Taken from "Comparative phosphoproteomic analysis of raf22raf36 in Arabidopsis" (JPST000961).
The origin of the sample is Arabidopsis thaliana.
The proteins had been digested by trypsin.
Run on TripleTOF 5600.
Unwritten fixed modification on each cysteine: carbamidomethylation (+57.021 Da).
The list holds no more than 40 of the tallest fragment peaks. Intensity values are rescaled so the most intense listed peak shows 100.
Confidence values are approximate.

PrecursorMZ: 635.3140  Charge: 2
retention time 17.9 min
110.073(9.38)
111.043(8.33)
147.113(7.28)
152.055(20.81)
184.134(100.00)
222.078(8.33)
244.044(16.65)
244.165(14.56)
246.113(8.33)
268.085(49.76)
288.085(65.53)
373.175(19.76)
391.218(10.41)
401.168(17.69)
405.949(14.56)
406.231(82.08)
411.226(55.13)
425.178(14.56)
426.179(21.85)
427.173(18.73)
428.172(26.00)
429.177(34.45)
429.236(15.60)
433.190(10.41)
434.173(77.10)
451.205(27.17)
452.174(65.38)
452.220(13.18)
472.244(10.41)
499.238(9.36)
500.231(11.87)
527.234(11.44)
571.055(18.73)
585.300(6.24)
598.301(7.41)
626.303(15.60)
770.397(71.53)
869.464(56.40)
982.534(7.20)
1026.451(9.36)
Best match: DGDIVGQGFHPK
ID confidence: 90%
Mods: none
Elemental formula: C56H84N16O18
Monoisotopic mass: 1268.6149 Da
Mass error: -1.2 ppm
Matched intensity: 30%
Bonds covered: 5 of 11
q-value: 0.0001
Residues whose order the peaks leave open: D1-D3, G6-H10
Ion assignments:
| m/z | ion |
|---|---|
| 110.073 | immonium H |
| 147.113 | y1 |
| 244.165 | y2 |
| 288.085 | b3 |
| 373.175 | a4 |
| 401.168 | b4 |
| 472.244 | a5 |
| 500.231 | b5 |
| 626.303 | precursor-H2O 2+ |
| 770.397 | y7 |
| 869.464 | y8 |
| 982.534 | y9 |
| 1026.451 | b10 |